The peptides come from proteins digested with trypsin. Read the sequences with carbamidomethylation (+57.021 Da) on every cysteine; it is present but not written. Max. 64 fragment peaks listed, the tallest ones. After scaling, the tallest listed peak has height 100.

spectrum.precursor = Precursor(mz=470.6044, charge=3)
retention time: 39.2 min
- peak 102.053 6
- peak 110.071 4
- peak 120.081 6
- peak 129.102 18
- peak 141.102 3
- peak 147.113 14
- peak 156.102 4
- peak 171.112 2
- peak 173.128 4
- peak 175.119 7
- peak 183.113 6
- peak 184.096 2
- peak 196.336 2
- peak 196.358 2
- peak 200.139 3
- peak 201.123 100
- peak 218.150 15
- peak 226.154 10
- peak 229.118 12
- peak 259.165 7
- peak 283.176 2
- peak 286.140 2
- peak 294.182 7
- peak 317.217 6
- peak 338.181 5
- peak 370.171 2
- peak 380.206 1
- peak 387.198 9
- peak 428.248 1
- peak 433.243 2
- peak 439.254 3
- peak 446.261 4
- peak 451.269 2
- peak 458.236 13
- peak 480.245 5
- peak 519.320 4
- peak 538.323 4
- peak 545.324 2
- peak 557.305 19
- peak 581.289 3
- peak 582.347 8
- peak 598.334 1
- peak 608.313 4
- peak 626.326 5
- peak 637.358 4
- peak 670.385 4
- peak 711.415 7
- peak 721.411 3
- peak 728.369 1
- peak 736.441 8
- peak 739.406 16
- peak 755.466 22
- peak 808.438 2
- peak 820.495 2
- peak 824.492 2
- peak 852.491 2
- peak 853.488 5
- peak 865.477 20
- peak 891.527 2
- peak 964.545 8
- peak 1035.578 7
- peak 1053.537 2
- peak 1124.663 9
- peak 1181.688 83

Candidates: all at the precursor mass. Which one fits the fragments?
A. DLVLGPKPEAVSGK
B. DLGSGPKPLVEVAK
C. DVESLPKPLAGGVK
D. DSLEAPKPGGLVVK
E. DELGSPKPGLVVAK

Choice B (DLGSGPKPLVEVAK). Matched b and y ion counts: 4 for A, 14 for B, 1 for C, 2 for D and 3 for E.

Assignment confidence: 99%
Explained peaks:
ion	m/z
y1-H2O	129.10
y1	147.11
internal LG	171.11
y2-H2O	200.14
a2	201.12
y2	218.15
internal PK	226.15
b2	229.12
internal GPK	283.18
b3	286.14
y3	317.22
y4-H2O	428.25
b9++	433.24
internal PLVE	439.25
y4	446.26
y10++	519.32
internal PLVEV	538.32
y5	545.32
y12-H2O++	582.35
y7	755.47
b9	865.48
b10	964.55
y11	1124.66
y12	1181.69